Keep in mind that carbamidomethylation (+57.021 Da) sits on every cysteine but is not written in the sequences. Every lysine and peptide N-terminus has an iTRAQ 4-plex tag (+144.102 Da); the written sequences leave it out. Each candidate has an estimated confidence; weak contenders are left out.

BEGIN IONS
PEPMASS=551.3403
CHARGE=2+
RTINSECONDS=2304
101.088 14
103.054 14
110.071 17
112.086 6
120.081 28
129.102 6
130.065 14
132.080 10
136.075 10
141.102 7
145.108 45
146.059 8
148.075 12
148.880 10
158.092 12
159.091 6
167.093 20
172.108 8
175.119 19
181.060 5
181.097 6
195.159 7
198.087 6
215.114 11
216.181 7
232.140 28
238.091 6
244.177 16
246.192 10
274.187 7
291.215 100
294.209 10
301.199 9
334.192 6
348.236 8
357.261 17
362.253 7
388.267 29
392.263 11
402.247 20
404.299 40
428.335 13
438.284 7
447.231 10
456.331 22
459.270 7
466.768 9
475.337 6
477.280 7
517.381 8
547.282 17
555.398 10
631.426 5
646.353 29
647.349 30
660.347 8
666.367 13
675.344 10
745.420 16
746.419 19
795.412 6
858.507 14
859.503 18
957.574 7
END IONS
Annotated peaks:
175.119,y1
232.140,y2
547.282,y5
646.353,y6
745.420,y7
858.507,y8
244.177,b1
357.261,b2
456.331,b3
555.398,b4
158.092,y1-NH3
215.114,y2-NH3
216.181,a1
428.335,a3
112.086,imm. R-NH3
145.108,whole tag
Top candidate: VLVVVTDGR, 99%
Precursor error: -1.4 ppm; Cleavages seen: 6 of 8; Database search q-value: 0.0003; From protein: Collagen alpha-1(XII) chain (COL12A1, Q99715); Order not fixed by the main ion series: V5-D7

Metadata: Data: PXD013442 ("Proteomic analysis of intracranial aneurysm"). organism=Homo sapiens. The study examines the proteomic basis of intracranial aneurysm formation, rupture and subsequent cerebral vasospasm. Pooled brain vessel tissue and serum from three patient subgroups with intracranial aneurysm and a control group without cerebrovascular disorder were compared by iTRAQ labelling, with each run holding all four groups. Sample details: material: brain vessel tissue; groups in itraq mix: control and three intracranial aneurysm subgroups (pooled). Protein digestion was performed with trypsin. Acquisition details: instrument LTQ Orbitrap, fragmentation HCD.